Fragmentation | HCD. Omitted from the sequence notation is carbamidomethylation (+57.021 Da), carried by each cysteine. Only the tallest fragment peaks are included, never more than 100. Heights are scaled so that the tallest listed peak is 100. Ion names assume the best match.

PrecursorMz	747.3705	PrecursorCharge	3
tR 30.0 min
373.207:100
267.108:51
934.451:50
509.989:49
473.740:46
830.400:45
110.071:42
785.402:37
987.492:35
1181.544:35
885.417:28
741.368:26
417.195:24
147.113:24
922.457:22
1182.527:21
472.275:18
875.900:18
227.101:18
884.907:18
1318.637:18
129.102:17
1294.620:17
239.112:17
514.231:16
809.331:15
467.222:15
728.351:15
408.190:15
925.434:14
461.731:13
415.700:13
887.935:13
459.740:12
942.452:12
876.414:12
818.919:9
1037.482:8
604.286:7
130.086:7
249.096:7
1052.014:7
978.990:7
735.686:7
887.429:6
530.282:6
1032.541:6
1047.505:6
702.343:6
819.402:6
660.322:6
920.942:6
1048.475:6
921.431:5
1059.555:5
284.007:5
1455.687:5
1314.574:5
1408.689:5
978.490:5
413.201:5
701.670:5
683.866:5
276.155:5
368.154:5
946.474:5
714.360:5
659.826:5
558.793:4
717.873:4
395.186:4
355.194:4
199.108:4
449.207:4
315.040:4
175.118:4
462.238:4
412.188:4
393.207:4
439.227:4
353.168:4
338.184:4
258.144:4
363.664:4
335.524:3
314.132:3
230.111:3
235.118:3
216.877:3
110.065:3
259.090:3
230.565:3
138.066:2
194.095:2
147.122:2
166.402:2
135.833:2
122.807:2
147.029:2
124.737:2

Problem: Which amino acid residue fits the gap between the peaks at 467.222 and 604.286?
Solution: The separation is 137.064, consistent with histidine (H) at residue mass 137.059.

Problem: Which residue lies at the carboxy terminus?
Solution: K, lysine.

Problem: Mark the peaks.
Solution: 147.113 y1 | 276.155 y2 | 373.207 y3 | 472.275 y4 | 785.402 y7 | 393.207 y7^2+ | 922.457 y8 | 461.731 y8^2+ | 1037.482 y9 | 1181.544 y11 | 1294.620 y12 | 818.919 y15^2+ | 887.429 y16^2+ | 987.492 y18^2+ | 1052.014 y19^2+ | 267.108 b2 | 368.154 b3 | 467.222 b4 | 604.286 b5 | 353.168 b6^2+ | 417.195 b7^2+ | 946.474 b8 | 473.740 b8^2+ | 1059.555 b9 | 530.282 b9^2+ | 558.793 b10^2+ | 1318.637 b12 | 659.826 b12^2+ | 1455.687 b13 | 728.351 b13^2+ | 884.907 b16^2+ | 934.451 b17^2+ | 1047.505 b19^2+ | 129.102 y1-H2O | 130.086 y1-NH3 | 258.144 y2-H2O | 355.194 y3-H2O | 978.490 y18-H2O^2+ | 978.990 y18-NH3^2+ | 249.096 b2-H2O | 449.207 b4-H2O | 408.190 b7-H2O^2+ | 875.900 b16-H2O^2+ | 876.414 b16-NH3^2+ | 925.434 b17-H2O^2+ | 239.112 a2 | 439.227 a4 | 741.368 p-H2O^3+ | 199.108 internal PE-CO | 227.101 internal PE | 230.111 internal TQ | 235.118 internal HP | 314.132 internal PSE | 338.184 internal TVH | 413.201 internal PSEV | 110.071 imm H | 660.322 b12^2+ 13C | 887.935 y16^2+ 13C

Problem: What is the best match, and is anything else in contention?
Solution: HETVHTQLLGSDHPSEVPEK [very strong, 99%]